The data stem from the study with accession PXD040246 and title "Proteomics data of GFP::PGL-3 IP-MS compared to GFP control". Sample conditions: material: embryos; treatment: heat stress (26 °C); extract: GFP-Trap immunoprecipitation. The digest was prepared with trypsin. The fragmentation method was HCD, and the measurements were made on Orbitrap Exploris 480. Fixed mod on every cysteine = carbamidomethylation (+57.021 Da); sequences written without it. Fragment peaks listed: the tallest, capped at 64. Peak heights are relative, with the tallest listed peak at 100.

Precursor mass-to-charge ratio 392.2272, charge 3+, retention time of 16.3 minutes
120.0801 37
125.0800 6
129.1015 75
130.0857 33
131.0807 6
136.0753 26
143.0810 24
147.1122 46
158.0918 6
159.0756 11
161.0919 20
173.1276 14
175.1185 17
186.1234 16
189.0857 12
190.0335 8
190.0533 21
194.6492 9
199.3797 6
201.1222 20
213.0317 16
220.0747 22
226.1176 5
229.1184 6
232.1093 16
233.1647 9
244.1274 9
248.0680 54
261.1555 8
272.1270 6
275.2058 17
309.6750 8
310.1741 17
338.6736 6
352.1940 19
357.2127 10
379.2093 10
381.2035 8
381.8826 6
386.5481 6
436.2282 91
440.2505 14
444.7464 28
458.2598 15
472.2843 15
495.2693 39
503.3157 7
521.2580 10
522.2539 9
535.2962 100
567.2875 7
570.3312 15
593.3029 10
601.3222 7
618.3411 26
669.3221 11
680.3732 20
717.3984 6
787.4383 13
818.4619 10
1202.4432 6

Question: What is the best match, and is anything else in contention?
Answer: KDLTVDDIKK (high, 99%)

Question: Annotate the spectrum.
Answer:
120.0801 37 none
125.0800 6 none
129.1015 75 y(1)-18
130.0857 33 y(1)-17
131.0807 6 none
136.0753 26 none
143.0810 24 none
147.1122 46 y(1)
158.0918 6 none
159.0756 11 none
161.0919 20 none
173.1276 14 none
175.1185 17 none
186.1234 16 none
189.0857 12 none
190.0335 8 none
190.0533 21 none
194.6492 9 y(3)(2+)
199.3797 6 none
201.1222 20 none
213.0317 16 none
220.0747 22 none
226.1176 5 b(2)-18
229.1184 6 none
232.1093 16 none
233.1647 9 none
244.1274 9 b(2)
248.0680 54 none
261.1555 8 none
272.1270 6 none
275.2058 17 y(2)
309.6750 8 y(5)(2+)
310.1741 17 none
338.6736 6 none
352.1940 19 none
357.2127 10 b(3)
379.2093 10 none
381.2035 8 none
381.8826 6 none
386.5481 6 precursor-17(3+)
436.2282 91 none
440.2505 14 b(4)-18
444.7464 28 none
458.2598 15 b(4)
472.2843 15 none
495.2693 39 none
503.3157 7 y(4)
521.2580 10 none
522.2539 9 none
535.2962 100 none
567.2875 7 none
570.3312 15 none
593.3029 10 none
601.3222 7 y(5)-17
618.3411 26 y(5)
669.3221 11 none
680.3732 20 none
717.3984 6 none
787.4383 13 none
818.4619 10 y(7)
1202.4432 6 none

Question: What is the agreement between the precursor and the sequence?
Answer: The computed m/z is 392.2274; the error is therefore -0.6 ppm.

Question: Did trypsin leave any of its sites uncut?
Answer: 2 altogether: after K1 and K9.